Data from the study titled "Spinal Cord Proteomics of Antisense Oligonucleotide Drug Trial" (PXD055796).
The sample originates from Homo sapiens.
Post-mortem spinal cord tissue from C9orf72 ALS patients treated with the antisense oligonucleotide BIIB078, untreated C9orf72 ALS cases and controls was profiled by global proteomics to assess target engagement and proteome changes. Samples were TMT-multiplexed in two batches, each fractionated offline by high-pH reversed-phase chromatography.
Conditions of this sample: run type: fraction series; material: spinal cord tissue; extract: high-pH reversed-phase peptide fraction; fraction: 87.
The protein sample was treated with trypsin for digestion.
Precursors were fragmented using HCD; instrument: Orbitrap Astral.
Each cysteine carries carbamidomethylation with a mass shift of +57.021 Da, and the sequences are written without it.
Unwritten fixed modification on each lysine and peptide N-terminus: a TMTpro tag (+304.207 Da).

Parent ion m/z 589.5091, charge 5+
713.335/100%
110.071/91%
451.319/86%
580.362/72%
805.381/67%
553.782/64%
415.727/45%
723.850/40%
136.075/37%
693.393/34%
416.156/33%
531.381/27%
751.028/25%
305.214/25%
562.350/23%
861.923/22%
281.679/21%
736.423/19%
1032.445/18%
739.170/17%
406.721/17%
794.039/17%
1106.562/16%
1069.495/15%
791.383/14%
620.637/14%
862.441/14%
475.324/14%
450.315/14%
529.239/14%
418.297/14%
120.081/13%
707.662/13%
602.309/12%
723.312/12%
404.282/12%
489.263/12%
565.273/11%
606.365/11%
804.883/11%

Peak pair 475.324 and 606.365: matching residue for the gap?
The two peaks differ by 131.041; this matches methionine (M), residue mass 131.040.

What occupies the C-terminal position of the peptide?
Lysine (K).

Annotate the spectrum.
110.07 (H immonium); 120.08 (F immonium); 136.08 (Y immonium); 281.68 (y2-H2O++); 305.21 (cleaved tag); 404.28 (b1); 406.72 (b5-H2O++); 415.73 (b5++); 416.16 (internal HYD); 451.32 (y1); 475.32 (b2); 489.26 (b6++); 529.24 (internal IHYD); 553.78 (b7++); 562.35 (y2-H2O); 580.36 (y2); 602.31 (b8++); 606.37 (b3); 620.64 (b13+++); 693.39 (b4); 713.34 (b15+++); 723.85 (b10++); 751.03 (b16+++); 805.38 (b11++); 861.92 (b12++); 862.44 (y11-NH3++); 1069.50 (b15++); 1106.56 (b7)

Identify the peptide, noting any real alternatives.
1. VAMSHFEPNEYIHYDLLEK, probability 0.99

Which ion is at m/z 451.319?
The ion y1 accounts for m/z 451.319: the last residue (K), charge 1+.

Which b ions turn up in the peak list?
b1, b2, b3, b4, b5, b6, b7, b8, b10, b11, b12, b13, b15 and b16.

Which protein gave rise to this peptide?
Aconitate hydratase, mitochondrial (ACO2, Q99798), residues 32 to 50.